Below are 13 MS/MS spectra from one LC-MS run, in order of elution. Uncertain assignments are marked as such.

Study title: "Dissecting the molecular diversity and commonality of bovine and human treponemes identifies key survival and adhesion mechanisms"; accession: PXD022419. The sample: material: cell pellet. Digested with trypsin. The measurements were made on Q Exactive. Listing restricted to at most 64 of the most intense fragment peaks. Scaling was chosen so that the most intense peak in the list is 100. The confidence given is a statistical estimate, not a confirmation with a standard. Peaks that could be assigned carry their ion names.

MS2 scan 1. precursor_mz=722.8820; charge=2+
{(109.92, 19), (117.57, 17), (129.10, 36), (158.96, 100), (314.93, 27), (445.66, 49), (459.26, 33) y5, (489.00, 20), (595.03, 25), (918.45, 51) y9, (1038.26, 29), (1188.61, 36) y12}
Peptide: KQAAQSEKDAAAAR [0.60]

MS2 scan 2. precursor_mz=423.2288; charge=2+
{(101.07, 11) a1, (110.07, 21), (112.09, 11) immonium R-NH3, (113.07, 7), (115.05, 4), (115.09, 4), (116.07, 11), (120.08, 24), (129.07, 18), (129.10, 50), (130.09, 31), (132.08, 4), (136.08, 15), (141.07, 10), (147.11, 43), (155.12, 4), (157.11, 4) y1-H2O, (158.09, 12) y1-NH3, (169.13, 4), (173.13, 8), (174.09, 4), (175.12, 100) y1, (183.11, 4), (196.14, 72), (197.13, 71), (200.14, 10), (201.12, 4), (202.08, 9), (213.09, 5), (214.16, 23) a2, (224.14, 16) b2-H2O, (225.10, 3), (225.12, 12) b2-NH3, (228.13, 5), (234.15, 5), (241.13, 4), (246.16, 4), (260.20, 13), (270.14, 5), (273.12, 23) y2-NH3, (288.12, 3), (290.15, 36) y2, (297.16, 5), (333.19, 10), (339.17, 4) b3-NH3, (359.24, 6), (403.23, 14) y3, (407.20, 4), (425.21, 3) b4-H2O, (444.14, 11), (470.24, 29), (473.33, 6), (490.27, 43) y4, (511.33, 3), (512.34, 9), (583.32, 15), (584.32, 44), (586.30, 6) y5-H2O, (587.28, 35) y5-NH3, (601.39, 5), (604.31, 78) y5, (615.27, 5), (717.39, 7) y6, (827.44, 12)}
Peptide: QLNSIDR [0.99]
Chemical formula: C34H60N12O13
Precursor error: +3.3 ppm
Matched intensity: 41%
Cleavages seen: 6 of 6
Protein match: Solute-binding protein family 3/N-terminal domain-containing protein (HMPREF9195_01311, A0AA87TET7)
Residues: 186-192

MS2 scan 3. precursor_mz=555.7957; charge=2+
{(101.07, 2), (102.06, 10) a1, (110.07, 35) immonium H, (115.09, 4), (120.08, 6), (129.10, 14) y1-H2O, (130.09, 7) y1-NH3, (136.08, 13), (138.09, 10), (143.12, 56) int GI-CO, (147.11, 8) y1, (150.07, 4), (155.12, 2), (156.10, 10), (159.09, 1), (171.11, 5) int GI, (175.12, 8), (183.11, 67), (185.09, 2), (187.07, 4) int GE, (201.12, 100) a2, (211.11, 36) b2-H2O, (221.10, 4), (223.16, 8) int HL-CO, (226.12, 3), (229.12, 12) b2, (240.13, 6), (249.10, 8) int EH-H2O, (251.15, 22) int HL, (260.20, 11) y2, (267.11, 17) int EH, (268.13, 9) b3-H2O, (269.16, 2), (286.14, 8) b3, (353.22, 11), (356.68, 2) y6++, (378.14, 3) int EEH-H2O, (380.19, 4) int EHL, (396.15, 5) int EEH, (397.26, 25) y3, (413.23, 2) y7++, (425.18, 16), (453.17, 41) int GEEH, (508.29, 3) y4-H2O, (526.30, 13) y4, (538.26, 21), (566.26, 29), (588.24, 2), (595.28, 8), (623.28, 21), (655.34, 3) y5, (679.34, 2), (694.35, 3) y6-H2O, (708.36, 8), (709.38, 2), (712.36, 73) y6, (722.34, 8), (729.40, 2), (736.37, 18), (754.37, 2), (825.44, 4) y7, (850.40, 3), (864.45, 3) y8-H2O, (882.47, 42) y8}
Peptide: EVGIGEEHLK [0.99]
Chemical formula: C48H79N13O17
Precursor error: +4.6 ppm
Matched intensity: 67%
Cleavages seen: 8 of 9
Protein match: Alcohol dehydrogenase iron-type/glycerol dehydrogenase GldA domain-containing protein (HMPREF9195_02382, A0AA87TDX6)
Residues: 347-356

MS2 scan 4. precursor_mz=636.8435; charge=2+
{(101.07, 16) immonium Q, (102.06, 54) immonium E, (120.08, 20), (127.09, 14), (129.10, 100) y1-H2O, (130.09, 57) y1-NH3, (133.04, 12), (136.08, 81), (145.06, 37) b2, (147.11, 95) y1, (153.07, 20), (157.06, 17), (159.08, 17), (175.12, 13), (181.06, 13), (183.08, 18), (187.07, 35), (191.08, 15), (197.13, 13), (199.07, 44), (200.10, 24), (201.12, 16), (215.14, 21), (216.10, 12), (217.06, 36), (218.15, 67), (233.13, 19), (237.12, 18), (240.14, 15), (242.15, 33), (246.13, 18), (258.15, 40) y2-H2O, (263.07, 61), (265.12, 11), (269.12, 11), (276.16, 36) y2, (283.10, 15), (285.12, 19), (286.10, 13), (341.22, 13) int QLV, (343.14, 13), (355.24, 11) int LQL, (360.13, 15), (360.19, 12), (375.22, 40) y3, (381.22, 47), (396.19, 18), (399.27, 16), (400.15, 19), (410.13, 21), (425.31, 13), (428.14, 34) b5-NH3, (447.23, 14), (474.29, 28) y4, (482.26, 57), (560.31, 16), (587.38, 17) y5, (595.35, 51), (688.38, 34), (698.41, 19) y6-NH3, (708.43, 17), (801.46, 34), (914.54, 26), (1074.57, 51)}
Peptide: SGEGNLQLVVEK [0.99]
Chemical formula: C54H93N15O20
Precursor error: +0.2 ppm
Matched intensity: 33%
Cleavages seen: 6 of 11
Protein match: FecR protein domain-containing protein (HMPREF9195_01861, A0AA87TEE5)
Residues: 164-175
Further peaks fit a co-eluting peptide: M(+15.99)DSNTILTYAK, charge 2, m/z 636.81; its peaks: 218.15 [y2], 263.07 [b2], 381.22 [y3], 482.26 [y4], 595.35 [y5], 708.43 [y6]

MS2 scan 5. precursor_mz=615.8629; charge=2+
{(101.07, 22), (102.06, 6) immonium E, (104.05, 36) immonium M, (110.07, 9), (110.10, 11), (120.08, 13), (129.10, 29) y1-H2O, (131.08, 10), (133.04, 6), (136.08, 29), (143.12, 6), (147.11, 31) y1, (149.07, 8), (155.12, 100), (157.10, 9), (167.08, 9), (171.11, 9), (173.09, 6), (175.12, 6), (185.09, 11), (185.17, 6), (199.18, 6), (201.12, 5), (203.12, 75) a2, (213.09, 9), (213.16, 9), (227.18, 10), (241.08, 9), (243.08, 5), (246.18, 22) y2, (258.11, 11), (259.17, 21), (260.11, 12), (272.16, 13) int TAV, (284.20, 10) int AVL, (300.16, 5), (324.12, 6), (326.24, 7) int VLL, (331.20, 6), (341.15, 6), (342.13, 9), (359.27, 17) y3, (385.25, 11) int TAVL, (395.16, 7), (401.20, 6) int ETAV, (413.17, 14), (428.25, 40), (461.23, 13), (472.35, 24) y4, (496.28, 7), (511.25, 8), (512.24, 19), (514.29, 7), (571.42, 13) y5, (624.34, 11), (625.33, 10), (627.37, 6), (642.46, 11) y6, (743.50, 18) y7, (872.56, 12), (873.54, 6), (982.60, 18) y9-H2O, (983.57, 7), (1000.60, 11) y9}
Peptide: VMQETAVLLVK [0.99]
Chemical formula: C55H99N13O16S
Precursor error: +4.8 ppm
Matched intensity: 39%
Cleavages seen: 8 of 10
Protein match: TIGR00255 family protein (HMPREF9195_01108, A0AA87TF29)
Residues: 202-212

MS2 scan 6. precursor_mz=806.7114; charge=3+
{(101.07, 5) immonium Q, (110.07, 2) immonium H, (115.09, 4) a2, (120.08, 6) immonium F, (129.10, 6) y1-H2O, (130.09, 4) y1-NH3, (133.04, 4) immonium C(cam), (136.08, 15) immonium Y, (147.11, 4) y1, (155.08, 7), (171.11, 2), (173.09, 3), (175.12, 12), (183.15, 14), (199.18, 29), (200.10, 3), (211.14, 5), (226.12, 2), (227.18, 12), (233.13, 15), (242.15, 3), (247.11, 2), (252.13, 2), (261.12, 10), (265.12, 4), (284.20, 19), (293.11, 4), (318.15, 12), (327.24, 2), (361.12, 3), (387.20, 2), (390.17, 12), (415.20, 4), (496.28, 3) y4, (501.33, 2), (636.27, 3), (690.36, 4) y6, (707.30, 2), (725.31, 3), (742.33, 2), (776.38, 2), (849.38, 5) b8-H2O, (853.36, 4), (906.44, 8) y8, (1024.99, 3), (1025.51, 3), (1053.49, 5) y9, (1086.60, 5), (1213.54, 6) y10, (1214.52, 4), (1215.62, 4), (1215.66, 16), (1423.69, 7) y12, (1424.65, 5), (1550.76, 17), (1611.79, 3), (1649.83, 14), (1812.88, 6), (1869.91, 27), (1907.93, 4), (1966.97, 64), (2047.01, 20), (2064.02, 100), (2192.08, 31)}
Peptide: AAPYEYTAQPIC(+57.02)FTDGHYSVK [0.90]
Chemical formula: C110H156N26O34S
Precursor error: +5.2 ppm
Matched intensity: 14%
Cleavages seen: 7 of 20
Protein match: AMP-dependent synthetase/ligase domain-containing protein (HMPREF9195_00713, A0AA87NSS9)
Residues: 459-479
Further peaks fit a co-eluting peptide: LIGAPPGYVGYDEGGQLTEAVRR, charge 3, m/z 806.75; its peaks: 175.12 [y1], 227.18 [b2], 284.20 [b3], 501.33 [y4], 1086.60 [y10], 1550.76 [y14], 1649.83 [y15], 1812.88 [y16], 1869.91 [y17], 1966.97 [y18], 2064.02 [y19], 2192.08 [y21]

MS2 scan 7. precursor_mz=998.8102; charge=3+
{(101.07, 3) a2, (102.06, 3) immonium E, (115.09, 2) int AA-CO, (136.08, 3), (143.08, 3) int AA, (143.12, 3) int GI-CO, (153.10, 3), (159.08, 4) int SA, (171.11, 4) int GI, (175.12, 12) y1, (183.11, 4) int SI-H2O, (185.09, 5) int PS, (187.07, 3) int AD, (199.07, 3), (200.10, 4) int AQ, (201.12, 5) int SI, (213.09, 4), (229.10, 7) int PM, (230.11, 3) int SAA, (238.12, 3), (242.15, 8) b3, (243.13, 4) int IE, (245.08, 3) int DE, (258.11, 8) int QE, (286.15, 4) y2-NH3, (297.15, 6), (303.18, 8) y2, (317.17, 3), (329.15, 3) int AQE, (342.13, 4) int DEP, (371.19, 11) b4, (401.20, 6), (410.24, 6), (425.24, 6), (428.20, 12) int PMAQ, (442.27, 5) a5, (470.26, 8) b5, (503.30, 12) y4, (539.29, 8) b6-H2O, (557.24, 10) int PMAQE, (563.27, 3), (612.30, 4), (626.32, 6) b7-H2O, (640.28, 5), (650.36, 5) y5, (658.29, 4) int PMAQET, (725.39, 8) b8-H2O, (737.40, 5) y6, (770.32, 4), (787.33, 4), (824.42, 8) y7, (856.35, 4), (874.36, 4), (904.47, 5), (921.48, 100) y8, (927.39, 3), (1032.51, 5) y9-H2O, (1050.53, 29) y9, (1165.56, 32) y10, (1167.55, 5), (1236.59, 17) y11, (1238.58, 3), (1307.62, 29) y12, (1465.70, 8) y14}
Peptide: AGIEVSSVPMAQETESAAADEPSSFSIQR [0.99]
Chemical formula: C125H200N34O49S
Precursor error: +5.5 ppm
Matched intensity: 83%
Cleavages seen: 15 of 28
Protein match: Adenine deaminase (ade, A0AA87TF08)
Residues: 352-380

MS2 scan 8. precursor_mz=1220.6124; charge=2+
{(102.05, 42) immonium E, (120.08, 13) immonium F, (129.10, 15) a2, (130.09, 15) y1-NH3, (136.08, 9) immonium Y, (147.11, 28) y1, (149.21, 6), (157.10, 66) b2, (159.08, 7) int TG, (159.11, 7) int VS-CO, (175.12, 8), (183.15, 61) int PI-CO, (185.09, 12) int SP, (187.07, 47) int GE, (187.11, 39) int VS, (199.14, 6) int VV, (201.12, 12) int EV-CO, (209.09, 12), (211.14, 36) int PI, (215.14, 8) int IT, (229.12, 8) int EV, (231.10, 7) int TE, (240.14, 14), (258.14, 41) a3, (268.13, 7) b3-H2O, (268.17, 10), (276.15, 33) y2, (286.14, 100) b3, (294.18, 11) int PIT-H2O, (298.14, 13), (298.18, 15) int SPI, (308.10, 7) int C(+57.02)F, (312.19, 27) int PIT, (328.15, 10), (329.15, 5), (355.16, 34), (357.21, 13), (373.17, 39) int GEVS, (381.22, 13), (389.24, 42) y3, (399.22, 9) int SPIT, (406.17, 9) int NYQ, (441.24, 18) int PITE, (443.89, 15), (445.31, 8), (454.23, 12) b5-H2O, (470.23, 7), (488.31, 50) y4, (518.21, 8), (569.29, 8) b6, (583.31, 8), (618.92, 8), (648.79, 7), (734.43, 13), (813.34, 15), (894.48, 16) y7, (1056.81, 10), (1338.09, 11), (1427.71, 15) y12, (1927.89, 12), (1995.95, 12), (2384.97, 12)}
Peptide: VGEVSPITETGANYQC(+57.02)FVVLEK [0.80]; else VGESVPITETGANYQC(+57.02)FVVLEK [0.10]
The order of two neighbouring residues is in doubt.

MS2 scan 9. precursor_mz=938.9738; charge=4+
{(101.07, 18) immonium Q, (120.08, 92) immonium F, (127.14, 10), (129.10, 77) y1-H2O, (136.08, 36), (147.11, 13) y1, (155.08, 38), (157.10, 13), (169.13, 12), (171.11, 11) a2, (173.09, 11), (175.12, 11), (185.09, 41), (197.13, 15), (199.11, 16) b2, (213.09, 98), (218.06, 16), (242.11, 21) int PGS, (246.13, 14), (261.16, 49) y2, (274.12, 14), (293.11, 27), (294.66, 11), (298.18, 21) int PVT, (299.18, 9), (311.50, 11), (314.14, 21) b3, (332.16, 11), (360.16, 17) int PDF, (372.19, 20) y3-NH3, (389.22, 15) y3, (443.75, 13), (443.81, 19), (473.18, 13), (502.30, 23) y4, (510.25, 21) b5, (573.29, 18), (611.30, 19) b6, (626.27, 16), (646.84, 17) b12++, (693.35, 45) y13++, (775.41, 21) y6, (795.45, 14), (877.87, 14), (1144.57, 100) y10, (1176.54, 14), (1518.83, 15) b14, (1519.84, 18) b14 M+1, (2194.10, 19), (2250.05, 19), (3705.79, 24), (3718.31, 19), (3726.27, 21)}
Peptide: TPDPVTPDKIDLIIC(+57.02)GTATPDFPGSPSNAC(+57.02)LIQNK [0.90]
Chemical formula: C163H262N42O55S2
Precursor error: +6.0 ppm
Matched intensity: 52%
Cleavages seen: 13 of 34
Protein match: Beta-ketoacyl-[acyl-carrier-protein] synthase III (fabH, A0AA87NVR5)
Residues: 68-102

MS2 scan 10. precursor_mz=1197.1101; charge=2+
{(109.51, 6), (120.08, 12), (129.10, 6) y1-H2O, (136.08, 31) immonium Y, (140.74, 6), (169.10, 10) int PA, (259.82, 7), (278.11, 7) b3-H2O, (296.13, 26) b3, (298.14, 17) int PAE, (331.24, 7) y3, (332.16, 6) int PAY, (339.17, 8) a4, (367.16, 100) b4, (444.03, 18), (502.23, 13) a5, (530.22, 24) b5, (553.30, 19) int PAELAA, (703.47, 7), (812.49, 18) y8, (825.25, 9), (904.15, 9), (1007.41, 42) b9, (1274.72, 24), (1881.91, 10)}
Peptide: (-17.03)-QSPAYYENAIAINYPAELAAIK [0.90]
Chemical formula: C111H165N25O34
Precursor error: +4.4 ppm
Matched intensity: 75%
Cleavages seen: 6 of 21
Protein match: Peptidase S9 prolyl oligopeptidase catalytic domain-containing protein (HMPREF9195_01366, A0AA87NQJ8)
Residues: 200-221

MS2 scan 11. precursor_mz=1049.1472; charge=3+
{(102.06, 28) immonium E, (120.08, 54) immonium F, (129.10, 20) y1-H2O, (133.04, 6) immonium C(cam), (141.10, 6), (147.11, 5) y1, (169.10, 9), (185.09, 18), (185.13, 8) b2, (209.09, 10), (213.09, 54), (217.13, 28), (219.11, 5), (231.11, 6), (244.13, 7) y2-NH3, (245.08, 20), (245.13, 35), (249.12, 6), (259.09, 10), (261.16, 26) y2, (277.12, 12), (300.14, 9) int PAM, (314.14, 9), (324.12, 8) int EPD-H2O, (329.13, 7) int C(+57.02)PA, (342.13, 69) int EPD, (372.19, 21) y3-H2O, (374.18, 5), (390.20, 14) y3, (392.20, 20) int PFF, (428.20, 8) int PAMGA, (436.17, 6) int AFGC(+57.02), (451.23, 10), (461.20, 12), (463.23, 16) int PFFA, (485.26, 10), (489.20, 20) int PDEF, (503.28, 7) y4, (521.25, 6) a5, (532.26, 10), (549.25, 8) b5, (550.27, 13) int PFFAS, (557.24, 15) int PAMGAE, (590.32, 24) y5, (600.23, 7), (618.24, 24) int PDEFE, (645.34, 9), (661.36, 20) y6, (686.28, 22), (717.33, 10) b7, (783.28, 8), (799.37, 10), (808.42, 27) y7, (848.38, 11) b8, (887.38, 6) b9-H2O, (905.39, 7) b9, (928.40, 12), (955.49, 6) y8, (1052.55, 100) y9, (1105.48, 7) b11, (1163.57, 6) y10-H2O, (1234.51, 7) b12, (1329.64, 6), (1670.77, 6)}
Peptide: IAFGC(+57.02)PAMGAEELEPDEFEPFFASIENK [0.99]
Chemical formula: C142H205N31O46S2
Precursor error: +3.2 ppm
Matched intensity: 65%
Cleavages seen: 16 of 27
Protein match: Flavodoxin (HMPREF9195_01031, A0AA87TF87)
Residues: 52-79

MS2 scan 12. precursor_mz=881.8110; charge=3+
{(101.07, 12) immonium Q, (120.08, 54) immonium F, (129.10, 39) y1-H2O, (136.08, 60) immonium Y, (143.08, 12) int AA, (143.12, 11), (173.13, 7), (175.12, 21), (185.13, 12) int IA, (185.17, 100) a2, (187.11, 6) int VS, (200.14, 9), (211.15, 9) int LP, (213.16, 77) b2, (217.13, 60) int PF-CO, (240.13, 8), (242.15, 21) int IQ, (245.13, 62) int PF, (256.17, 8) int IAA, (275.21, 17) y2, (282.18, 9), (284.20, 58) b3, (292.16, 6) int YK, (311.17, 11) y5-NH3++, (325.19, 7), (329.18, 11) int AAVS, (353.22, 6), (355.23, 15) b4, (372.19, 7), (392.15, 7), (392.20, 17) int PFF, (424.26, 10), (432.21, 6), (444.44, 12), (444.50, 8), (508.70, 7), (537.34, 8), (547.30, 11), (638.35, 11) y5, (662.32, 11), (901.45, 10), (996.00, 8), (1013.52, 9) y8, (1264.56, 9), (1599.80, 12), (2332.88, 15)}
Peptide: VIAAVSLPFFTGDAIQLFDEAYKK [0.90]
Chemical formula: C126H191N27O35
Precursor error: +4.4 ppm
Matched intensity: 76%
Cleavages seen: 6 of 23

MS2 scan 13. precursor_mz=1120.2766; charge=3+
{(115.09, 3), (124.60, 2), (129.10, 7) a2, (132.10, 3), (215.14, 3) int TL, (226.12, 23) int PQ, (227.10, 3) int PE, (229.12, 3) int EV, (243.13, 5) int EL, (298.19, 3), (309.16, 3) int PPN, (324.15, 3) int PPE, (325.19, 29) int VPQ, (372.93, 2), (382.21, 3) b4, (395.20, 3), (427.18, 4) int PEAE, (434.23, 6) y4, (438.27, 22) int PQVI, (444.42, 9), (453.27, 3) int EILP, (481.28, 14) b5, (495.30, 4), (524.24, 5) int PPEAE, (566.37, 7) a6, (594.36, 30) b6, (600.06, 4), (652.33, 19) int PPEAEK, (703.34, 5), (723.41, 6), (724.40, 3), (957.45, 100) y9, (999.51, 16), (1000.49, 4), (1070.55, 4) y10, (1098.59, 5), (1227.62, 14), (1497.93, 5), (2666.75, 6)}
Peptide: GVPQVIPPNSTLIFEVELLEILPPEAEKSAE [0.60]